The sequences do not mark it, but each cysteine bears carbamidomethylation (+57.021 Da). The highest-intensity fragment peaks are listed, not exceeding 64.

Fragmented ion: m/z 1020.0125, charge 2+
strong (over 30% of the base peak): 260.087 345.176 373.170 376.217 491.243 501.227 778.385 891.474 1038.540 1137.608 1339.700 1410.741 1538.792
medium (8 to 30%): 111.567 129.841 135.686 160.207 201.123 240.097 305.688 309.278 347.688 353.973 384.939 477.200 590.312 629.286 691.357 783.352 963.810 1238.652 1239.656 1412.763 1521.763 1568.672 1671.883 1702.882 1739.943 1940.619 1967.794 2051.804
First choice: SGDLQQATTVFLSTVDGTAK
Conf.: 0.90
Modifications: none; Chemical formula: C87H143N23O33; Theoretical neutral mass: 2038.0219 Da; Explained intensity: 74%; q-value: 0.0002; From protein: Uncharacterized protein LOC116303960 (LOC116303960, A0A6P8IT64); Neutral mass: 2038.010 Da
What each peak is: {"201.123": "y2-17", "260.087": "b3", "345.176": "a4", "373.170": "b4", "376.217": "y4", "491.243": "y5", "501.227": "b5", "590.312": "y6", "629.286": "b6", "691.357": "y7", "778.385": "y8", "783.352": "b8-18", "891.474": "y9", "1038.540": "y10", "1137.608": "y11", "1238.652": "y12", "1239.656": "y12 13C", "1339.700": "y13", "1410.741": "y14", "1521.763": "y15-17", "1538.792": "y15"}

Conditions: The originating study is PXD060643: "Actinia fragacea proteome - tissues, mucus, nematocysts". The sample under study is from Actinia fragacea. Proteins were cut into peptides with trypsin. Instrument = Q Exactive HF.